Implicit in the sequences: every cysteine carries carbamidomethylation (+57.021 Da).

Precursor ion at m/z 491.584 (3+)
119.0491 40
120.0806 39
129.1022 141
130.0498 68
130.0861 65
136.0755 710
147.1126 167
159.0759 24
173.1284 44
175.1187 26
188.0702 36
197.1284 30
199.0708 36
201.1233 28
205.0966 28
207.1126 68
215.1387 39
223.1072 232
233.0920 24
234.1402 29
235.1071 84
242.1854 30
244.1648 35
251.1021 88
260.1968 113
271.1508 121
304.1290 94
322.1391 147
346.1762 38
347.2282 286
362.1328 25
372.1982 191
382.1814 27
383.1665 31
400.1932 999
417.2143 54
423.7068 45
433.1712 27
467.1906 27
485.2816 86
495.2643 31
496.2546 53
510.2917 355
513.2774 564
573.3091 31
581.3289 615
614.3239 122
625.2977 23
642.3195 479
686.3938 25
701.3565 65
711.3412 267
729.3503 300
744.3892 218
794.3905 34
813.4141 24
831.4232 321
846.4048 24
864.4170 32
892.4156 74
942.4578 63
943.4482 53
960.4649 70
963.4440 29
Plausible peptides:
  RNELESYAYSLK - secure
Modifications: none; Chemical formula: C65H101N17O22; Calculated mass: 1471.7307 Da; Protein: Endoplasmic reticulum chaperone BiP (HSPA5, P11021); Protein positions: 562-573; Species: Homo sapiens; Observed mass: 1471.730 Da; Order taken from the database: R1-N2
Ion assignments:
119.0491 40 ?
120.0806 39 ?
129.1022 141 y1-H2O+
130.0498 68 ?
130.0861 65 y1-NH3+
136.0755 710 immonium Y
147.1126 167 y1+
159.0759 24 ?
173.1284 44 SL-CO internal
175.1187 26 ?
188.0702 36 ?
197.1284 30 ?
199.0708 36 ?
201.1233 28 SL internal
205.0966 28 ?
207.1126 68 YA-CO internal
215.1387 39 ?
223.1072 232 SY-CO internal
233.0920 24 SY-H2O internal
234.1402 29 ?
235.1071 84 YA internal
242.1854 30 y2-H2O+
244.1648 35 ?
251.1021 88 SY internal
260.1968 113 y2+
271.1508 121 b2+
304.1290 94 SYA-H2O internal
322.1391 147 SYA internal
346.1762 38 ?
347.2282 286 y3+
362.1328 25 ?
372.1982 191 a3+
382.1814 27 b3-H2O+
383.1665 31 b3-NH3+
400.1932 999 b3+
417.2143 54 ?
423.7068 45 ?
433.1712 27 ?
467.1906 27 ?
485.2816 86 a4+
495.2643 31 b4-H2O+
496.2546 53 b4-NH3+
510.2917 355 y4+
513.2774 564 b4+
573.3091 31 ?
581.3289 615 y5+
614.3239 122 a5+
625.2977 23 b5-NH3+
642.3195 479 b5+
686.3938 25 ?
701.3565 65 a6+
711.3412 267 b6-H2O+
729.3503 300 b6+
744.3892 218 y6+
794.3905 34 ?
813.4141 24 y7-H2O+
831.4232 321 y7+
846.4048 24 ?
864.4170 32 a7+
892.4156 74 b7+
942.4578 63 y8-H2O+
943.4482 53 ?
960.4649 70 y8+
963.4440 29 b8+

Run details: Taxon: Homo sapiens. These are HCD spectra.